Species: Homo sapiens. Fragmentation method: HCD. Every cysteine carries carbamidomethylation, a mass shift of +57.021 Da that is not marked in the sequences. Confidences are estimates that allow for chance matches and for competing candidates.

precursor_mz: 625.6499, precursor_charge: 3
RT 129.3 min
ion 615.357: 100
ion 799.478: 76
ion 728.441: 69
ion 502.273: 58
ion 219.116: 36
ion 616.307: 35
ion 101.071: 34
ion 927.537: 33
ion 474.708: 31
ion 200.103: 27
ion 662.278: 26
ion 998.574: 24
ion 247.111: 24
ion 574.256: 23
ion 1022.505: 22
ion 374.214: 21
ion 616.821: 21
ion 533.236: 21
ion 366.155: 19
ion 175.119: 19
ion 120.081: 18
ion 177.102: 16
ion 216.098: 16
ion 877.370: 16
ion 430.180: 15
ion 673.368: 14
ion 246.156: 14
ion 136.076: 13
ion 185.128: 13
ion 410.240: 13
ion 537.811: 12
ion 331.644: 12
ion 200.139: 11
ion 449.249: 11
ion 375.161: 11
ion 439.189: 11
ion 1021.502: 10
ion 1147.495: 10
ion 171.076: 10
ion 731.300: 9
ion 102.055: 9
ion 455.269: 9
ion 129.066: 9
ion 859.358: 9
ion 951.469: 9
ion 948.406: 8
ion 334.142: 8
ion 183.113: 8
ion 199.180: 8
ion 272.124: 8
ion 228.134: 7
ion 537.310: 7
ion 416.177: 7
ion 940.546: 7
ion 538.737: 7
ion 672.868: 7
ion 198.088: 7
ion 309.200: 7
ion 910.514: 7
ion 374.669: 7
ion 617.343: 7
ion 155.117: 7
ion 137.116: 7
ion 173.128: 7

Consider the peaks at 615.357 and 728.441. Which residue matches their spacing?
The two peaks differ by 113.084; this matches leucine or isoleucine (L/I), residue mass 113.084.

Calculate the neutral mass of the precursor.
1873.928 Da; that is (m/z − 1.00728) times 3.

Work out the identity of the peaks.
y1 +R 175.119
y2 +A 246.156
y3 +Q 374.214
y4 +Q 502.273
y5 +L 615.357
y6 +I 728.441
y7 +A 799.478
y8 +Q 927.537
y9 +A 998.574
b2 +M(ox)V 247.111
b3 +S 334.142
b5 +AQ 533.236
b6 +E 662.278
b8 +SQ 877.370
b9 +A 948.406
b11 +QA 1147.495
y8-NH3 910.514
b2-CH4SO 183.113
b7-H2O 731.300
b8-H2O 859.358
a2 219.116
internal AI 185.128
internal SQ-H2O 198.088
internal AQ 200.103
internal SQ 216.098
internal SAQE 416.177
Q immonium 101.071
E immonium 102.055

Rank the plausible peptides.
M(ox)VSAQESQAQAILQQAR - 99%

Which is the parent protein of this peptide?
Collagen alpha-1(V) chain (COL5A1, P20908), residues 538 to 554.